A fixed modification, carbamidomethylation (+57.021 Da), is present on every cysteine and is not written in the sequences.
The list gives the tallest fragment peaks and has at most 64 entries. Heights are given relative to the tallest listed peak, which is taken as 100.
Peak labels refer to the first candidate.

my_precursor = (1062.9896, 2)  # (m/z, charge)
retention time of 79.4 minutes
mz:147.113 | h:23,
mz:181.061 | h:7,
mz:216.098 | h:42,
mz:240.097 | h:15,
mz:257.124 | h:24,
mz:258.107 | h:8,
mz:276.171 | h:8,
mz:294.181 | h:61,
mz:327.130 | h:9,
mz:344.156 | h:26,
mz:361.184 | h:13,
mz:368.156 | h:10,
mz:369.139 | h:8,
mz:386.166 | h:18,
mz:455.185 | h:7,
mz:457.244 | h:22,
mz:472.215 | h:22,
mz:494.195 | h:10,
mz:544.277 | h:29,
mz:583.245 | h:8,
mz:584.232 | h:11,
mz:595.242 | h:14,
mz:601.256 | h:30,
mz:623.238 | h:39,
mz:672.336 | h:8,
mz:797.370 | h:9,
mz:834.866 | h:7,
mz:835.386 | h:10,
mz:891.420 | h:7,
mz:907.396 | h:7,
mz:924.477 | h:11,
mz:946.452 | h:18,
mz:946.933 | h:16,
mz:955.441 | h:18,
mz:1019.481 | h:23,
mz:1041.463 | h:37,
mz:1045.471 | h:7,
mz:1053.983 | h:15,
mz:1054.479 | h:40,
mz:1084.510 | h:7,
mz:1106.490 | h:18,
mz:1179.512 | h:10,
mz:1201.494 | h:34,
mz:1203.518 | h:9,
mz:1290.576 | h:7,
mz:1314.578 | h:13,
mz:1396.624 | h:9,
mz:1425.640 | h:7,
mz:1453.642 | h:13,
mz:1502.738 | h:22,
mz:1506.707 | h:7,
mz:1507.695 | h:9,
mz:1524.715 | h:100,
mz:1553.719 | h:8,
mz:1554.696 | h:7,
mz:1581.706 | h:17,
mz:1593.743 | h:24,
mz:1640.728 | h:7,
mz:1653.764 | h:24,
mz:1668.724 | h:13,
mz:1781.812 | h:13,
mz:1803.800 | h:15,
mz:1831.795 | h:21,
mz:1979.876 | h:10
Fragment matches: no ion series assigned
Assignment: none found
Precursor neutral mass: 2123.965 Da

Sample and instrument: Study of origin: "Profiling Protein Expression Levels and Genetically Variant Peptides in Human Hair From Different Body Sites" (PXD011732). Source species: Homo sapiens. The enzyme used for digestion was trypsin. Acquisition details: instrument Q Exactive, fragmentation HCD.